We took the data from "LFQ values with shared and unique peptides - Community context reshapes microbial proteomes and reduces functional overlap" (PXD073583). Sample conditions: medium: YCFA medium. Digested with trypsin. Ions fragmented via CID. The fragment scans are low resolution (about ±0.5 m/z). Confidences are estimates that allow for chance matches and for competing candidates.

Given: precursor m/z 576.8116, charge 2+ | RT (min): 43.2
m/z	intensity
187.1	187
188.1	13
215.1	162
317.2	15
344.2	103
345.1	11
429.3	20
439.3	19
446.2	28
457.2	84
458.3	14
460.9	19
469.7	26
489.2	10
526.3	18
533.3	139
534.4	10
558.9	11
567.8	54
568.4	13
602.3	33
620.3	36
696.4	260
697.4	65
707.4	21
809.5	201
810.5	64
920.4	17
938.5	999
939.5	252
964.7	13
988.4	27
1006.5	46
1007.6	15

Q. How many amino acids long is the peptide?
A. The peptide is 10 residues long.

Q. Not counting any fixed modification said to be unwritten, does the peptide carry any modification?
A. No, none to report.

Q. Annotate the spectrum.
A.
y3 317.2
y4 446.2
y5 533.3
y6 696.4
y7 809.5
y8 938.5
y8++ 469.7
b2 215.1
b3 344.2
b4 457.2
b5 620.3
b6 707.4
b9 1006.5
y8-H2O 920.4
b5-H2O 602.3
b9-H2O 988.4
a2 187.1
parent-H2O++ 567.8
b4 iso1 458.3
y5 iso1 534.4
y6 iso1 697.4
y7 iso1 810.5
y8 iso1 939.5
b9 iso1 1007.6

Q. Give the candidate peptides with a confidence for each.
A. TIELYSEAVK
P(correct): 0.99